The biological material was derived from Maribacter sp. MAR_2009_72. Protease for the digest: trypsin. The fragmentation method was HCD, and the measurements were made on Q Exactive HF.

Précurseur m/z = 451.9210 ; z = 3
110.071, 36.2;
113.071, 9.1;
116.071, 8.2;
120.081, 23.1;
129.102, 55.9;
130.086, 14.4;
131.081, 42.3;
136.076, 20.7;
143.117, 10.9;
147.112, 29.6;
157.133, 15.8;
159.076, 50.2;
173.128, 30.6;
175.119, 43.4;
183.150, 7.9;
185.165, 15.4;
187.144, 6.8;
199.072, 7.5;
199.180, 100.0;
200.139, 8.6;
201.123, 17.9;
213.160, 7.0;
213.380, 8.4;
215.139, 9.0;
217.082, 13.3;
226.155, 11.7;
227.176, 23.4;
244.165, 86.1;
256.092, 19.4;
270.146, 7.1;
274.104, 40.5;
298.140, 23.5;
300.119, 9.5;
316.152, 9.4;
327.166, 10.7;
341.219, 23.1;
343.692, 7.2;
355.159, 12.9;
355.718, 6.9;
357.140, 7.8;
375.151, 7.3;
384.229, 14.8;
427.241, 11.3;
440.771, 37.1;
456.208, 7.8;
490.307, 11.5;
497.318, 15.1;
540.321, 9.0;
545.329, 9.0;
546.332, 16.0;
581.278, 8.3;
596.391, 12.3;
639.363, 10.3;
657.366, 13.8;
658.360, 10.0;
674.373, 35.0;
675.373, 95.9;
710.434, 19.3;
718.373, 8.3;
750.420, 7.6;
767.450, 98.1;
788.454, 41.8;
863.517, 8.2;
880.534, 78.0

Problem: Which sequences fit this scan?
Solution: TGDTVLGNVRPPK
Certainty: secure, 99%
Alternatives: none close

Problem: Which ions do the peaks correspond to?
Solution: 767.450 = y7, 244.165 = y2, 880.534 = y8, 129.102 = y1-H2O, 159.076 = b2, 131.081 = a2, 274.104 = b3, 440.771 = y8++, 173.128 = internal TV-CO, 147.112 = y1, 298.140 = internal DTV-H2O, 341.219 = y3, 256.092 = b3-H2O, 710.434 = y6, 201.123 = internal TV, 185.165 = internal VL-CO, 497.318 = y4, 384.229 = y7++, 130.086 = y1-NH3, 217.082 = internal DT, 596.391 = y5, 226.155 = y2-H2O, 490.307 = y9++, 427.241 = internal GNVR, 316.152 = internal DTV, 863.517 = y8-NH3, 357.140 = b4-H2O, 456.208 = b5-H2O, 750.420 = y7-NH3, 199.072 = internal DT-H2O, 375.151 = b4, 213.160 = internal VL, 355.718 = y6++